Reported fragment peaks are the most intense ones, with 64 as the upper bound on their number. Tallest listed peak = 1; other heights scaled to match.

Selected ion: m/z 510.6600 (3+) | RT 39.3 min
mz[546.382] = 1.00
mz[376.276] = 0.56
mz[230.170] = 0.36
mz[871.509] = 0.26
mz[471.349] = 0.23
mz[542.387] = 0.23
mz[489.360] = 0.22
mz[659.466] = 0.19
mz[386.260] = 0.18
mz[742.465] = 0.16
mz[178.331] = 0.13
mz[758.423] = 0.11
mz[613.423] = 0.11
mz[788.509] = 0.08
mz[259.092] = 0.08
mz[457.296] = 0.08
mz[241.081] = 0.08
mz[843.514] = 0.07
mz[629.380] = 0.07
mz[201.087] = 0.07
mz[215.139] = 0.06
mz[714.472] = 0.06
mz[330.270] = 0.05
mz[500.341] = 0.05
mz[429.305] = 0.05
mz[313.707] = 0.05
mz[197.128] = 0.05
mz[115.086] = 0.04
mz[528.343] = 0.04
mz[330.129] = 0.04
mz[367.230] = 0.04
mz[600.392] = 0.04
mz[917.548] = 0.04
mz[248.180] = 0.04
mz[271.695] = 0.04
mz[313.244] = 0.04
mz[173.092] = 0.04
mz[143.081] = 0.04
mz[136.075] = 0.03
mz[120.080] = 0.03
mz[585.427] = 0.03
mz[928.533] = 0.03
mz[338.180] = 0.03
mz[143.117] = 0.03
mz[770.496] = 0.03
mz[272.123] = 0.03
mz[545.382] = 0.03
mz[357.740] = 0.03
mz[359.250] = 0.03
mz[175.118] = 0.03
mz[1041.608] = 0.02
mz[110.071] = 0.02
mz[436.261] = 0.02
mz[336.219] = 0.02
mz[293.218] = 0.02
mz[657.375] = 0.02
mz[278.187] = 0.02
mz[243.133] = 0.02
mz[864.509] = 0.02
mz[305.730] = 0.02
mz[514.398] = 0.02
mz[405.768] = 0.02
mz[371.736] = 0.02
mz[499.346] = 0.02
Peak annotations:
| m/z | ion |
|---|---|
| 376.276 | y1 |
| 489.360 | y2 |
| 546.382 | y3 |
| 659.466 | y4 |
| 788.509 | y5 |
| 917.548 | y6 |
| 471.349 | b2 |
| 542.387 | b3 |
| 271.695 | b3++ |
| 613.423 | b4 |
| 742.465 | b5 |
| 371.736 | b5++ |
| 871.509 | b6 |
| 436.261 | b6++ |
| 1041.608 | b8 |
| 359.250 | y1-NH3 |
| 770.496 | y5-H2O |
| 585.427 | a4 |
| 714.472 | a5 |
| 843.514 | a6 |
| 115.086 | int(AA-CO) |
| 143.081 | int(AA) |
| 173.092 | int(AE-CO) |
| 201.087 | int(AE) |
| 215.139 | int(EI-CO) |
| 241.081 | int(EE-H2O) |
| 243.133 | int(EI) |
| 259.092 | int(EE) |
| 272.123 | int(AAE) |
| 330.129 | int(AEE) |
| 429.305 | int(K[TMT6plex]A) |
| 500.341 | int(K[TMT6plex]AA) |
| 629.380 | int(K[TMT6plex]AAE) |
| 230.170 | tag ion |
Best candidate: LK[TMT6plex]AAEEIGIK[TMT6plex]
Conf.: almost certain, 99%
Competing matches: none close
Calculated monoisotopic mass: 1528.9594 Da
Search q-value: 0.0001
Protein's organism: Homo sapiens
Neutral mass: 1528.958 Da
Stretches of unproven order: L1-K2

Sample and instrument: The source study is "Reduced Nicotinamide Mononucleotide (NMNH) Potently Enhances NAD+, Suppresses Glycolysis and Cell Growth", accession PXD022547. The sample is from Homo sapiens. Sample details: material: cultured cells. The protein sample was treated with trypsin for digestion. Setup: Orbitrap Fusion Lumos, HCD.